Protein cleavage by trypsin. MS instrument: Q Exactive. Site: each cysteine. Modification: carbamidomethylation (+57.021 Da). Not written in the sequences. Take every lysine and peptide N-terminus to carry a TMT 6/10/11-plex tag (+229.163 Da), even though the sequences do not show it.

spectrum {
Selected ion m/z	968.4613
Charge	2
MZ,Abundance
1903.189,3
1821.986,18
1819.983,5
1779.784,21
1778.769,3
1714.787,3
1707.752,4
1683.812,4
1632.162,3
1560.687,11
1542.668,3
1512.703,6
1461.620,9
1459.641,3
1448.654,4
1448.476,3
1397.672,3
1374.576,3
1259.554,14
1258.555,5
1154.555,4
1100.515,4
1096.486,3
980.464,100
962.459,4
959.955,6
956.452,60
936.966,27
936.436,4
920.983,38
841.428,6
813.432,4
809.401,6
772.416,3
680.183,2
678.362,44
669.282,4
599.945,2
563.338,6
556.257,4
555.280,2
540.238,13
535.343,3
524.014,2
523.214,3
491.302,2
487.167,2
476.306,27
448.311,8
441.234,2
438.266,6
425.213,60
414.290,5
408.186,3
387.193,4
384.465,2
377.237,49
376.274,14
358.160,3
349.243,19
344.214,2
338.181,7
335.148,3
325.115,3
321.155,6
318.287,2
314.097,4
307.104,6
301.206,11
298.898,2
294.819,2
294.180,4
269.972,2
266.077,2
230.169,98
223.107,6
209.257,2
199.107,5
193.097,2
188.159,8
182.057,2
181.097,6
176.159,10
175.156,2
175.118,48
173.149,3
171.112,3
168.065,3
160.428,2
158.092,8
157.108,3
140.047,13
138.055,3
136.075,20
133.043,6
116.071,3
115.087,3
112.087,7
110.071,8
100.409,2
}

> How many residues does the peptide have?
The peptide is 14 residues long.

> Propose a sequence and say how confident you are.
- FVSDYDPTIEDSYR	99%

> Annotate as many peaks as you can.
Imm-R-NH3: 112.087
Imm-Y: 136.075
y1-H2O: 157.108
y1-NH3: 158.092
int PT-CO: 171.112
y1: 175.118
int PT-H2O: 181.097
int PT: 199.107
intact tag: 230.169
y2-NH3: 321.155
y2: 338.181
a1: 349.243
int IED: 358.160
b1: 377.237
y3-NH3: 408.186
y3: 425.213
int PTIE: 441.234
a2: 448.311
b2: 476.306
y4-NH3: 523.214
a3: 535.343
y4: 540.238
int PTIED: 556.257
b3: 563.338
y5: 669.282
b4: 678.362
a5: 813.432
b5: 841.428
b6: 956.452
parent-NH3++: 959.955
y8-H2O: 962.459
y8: 980.464
b8: 1154.555
y10: 1258.555
y13-NH3: 1542.668

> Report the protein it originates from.
Small monomeric GTPase (NEMVEDRAFT_v1g187679, A7SAS1), residues 36 to 49.

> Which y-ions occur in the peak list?
y1, y2, y3, y4, y5, y8 and y10.

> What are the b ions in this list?
b1, b2, b3, b4, b5, b6 and b8.